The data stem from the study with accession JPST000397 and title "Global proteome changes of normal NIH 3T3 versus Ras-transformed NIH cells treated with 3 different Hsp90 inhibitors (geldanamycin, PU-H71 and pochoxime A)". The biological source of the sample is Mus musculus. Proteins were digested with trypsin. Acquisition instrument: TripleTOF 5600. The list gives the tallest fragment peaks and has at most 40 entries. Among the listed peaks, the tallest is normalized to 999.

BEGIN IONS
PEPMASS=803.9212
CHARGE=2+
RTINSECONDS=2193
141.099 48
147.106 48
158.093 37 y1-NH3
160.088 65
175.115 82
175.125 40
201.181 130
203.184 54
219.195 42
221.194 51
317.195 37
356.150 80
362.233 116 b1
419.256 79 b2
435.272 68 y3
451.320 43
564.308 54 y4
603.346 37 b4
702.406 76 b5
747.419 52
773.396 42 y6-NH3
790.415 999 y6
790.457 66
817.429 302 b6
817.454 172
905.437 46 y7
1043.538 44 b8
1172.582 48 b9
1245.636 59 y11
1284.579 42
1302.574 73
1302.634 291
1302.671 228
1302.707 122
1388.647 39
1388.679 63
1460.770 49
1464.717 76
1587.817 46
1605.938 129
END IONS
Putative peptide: [+304.2054]-GGPSVDPEELFR, probability 99%
Mods: an iTRAQ 8-plex tag on the N-terminus
Calculated mass: 1605.8305 Da
Intensity explained: 48%
Bond coverage: 7 of 11
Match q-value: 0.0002
Organism: Mus musculus